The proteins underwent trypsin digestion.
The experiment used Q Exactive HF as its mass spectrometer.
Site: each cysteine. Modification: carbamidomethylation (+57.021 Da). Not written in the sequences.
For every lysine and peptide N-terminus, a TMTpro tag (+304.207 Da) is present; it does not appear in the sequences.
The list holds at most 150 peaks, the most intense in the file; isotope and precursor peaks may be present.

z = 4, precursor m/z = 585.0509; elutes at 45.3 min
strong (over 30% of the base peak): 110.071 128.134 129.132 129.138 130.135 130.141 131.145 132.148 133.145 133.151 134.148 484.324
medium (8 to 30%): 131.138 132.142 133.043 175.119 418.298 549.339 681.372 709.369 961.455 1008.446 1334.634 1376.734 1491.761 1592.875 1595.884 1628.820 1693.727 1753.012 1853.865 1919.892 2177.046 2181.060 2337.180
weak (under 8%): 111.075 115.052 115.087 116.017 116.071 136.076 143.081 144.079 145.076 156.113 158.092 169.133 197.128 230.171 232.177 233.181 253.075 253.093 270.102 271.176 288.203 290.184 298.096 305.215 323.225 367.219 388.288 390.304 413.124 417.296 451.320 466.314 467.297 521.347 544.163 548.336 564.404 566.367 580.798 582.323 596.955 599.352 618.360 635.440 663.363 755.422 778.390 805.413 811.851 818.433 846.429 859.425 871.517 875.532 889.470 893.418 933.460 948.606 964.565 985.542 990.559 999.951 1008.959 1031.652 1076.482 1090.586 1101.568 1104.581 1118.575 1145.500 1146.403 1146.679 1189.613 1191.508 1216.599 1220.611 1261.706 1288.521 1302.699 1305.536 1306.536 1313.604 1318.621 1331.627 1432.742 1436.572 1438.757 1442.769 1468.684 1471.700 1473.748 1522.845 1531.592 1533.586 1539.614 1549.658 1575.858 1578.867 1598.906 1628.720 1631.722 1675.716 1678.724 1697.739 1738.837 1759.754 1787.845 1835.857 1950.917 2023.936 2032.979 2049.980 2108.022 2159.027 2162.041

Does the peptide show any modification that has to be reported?
No, nothing to report.

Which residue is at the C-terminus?
R, that is, arginine.

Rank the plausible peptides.
IMCHDDDDKDPVLR
Confidence: 0.99

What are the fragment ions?
175.12: y1+
288.20: y2+
484.32: y4+
599.35: y5+
1031.65: y6+
1146.68: y7+
1261.71: y8+
1376.73: y9+
1491.76: y10+
1628.82: y11+
596.96: y12+++
1919.89: y13+
418.30: b1+
549.34: b2+
709.37: b3+
846.43: b4+
961.46: b5+
1076.48: b6+
1191.51: b7+
1306.54: b8+
1738.84: b9+
1853.87: b10+
1950.92: b11+
2049.98: b12+
158.09: y1-NH3+
271.18: y2-NH3+
466.31: y4-H2O+
467.30: y4-NH3+
582.32: y5-NH3+
1473.75: y10-H2O+
1288.52: b8-H2O+
1835.86: b10-H2O+
390.30: a1+
521.35: a2+
681.37: a3+
818.43: a4+
933.46: a5+
580.80: parent-NH3++++
2337.18: parent+
169.13: int PV-CO
197.13: int PV
253.09: int HD
270.10: int CH-CO
298.10: int CH
413.12: int CHD
544.16: int MCHD
548.34: int DK
663.36: int DDK
778.39: int DDDK
110.07: immonium H
133.04: immonium C(cam)
305.22: whole tag
128.13: tag reporter
129.13: tag reporter
129.14: tag reporter
130.14: tag reporter
130.14: tag reporter
131.14: tag reporter
131.15: tag reporter
132.14: tag reporter
132.15: tag reporter
133.15: tag reporter
133.15: tag reporter
134.15: tag reporter
111.08: immonium H iso1
Likely also present: NRDDALEAIK (3+, m/z 585.01): y1+ 451.32, y2+ 564.40, y3+ 635.44, b4+ 805.41, y6+ 948.61, b7+ 1118.58, b8+ 1189.61, b9+ 1302.70